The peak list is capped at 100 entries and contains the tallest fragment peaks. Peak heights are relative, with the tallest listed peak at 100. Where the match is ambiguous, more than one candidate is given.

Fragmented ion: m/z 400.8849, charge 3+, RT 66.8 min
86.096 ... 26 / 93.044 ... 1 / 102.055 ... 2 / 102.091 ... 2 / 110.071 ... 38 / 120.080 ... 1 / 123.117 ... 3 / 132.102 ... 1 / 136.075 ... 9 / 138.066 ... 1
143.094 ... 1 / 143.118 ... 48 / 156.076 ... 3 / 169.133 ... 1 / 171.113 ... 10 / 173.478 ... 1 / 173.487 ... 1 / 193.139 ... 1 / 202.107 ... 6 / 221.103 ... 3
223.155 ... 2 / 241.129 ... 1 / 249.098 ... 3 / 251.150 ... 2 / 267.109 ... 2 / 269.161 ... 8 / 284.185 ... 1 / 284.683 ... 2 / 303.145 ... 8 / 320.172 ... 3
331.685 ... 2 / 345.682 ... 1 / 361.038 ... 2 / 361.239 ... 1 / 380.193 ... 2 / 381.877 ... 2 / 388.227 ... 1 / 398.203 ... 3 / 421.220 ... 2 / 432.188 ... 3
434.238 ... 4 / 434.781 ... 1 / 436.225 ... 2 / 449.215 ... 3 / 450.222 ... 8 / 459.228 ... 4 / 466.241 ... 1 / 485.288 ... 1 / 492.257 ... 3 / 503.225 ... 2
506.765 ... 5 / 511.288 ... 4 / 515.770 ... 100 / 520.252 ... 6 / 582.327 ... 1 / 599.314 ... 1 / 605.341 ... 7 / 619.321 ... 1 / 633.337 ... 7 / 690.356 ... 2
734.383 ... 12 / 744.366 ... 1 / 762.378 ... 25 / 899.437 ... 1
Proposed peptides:
1) GLYREALEHL [0.99]
Elemental formula: C54H85N15O16 | Monoisotopic mass: 1199.6299 Da | Error: +2.5 ppm | Matched intensity: 69% | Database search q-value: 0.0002 | Taxon: Homo sapiens | Observed mass: 1199.633 Da
Ion assignments:
ion	m/z
y1	132.102
y2	269.161
y3	398.203
y4	511.288
y5	582.327
y7²⁺	434.238
y8²⁺	515.770
y9³⁺	381.877
b2	171.113
b5	619.321
b6	690.356
b6²⁺	345.682
y2-H2O	251.150
y3-H2O	380.193
y8-H2O²⁺	506.765
a2	143.118
EH-H2O internal	249.098
EH internal	267.109
YR internal	320.172
YRE internal	449.215
YREA internal	520.252
immonium L/I	86.096
immonium E	102.055
immonium H	110.071
immonium Y	136.075

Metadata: Sample from Homo sapiens. These peptides were analyzed without prior protease digestion. Which instrument and fragmentation? Orbitrap Fusion and HCD.